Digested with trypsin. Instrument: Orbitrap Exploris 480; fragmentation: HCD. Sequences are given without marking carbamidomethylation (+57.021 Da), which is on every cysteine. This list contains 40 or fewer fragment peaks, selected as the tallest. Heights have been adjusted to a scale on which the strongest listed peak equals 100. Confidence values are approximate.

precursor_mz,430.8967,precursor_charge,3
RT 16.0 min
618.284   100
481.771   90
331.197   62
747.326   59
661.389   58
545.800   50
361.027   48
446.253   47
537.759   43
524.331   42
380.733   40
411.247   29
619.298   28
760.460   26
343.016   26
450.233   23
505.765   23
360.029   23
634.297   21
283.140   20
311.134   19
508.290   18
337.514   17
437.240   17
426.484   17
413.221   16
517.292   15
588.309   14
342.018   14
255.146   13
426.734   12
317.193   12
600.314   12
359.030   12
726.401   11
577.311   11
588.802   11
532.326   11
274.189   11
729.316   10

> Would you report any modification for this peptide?
No modification to report.

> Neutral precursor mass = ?
1289.668 Da, calculated as (m/z − 1.00728) × 3.

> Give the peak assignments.
274.189 y2, 411.247 y3, 524.331 y4, 661.389 y5, 331.197 y5²⁺, 760.460 y6, 380.733 y6²⁺, 446.253 y7²⁺, 481.771 y8²⁺, 517.292 y9²⁺, 545.800 y10²⁺, 311.134 b4-H2O

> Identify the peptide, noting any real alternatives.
{"EAGAAMVHLHVR": "99%"}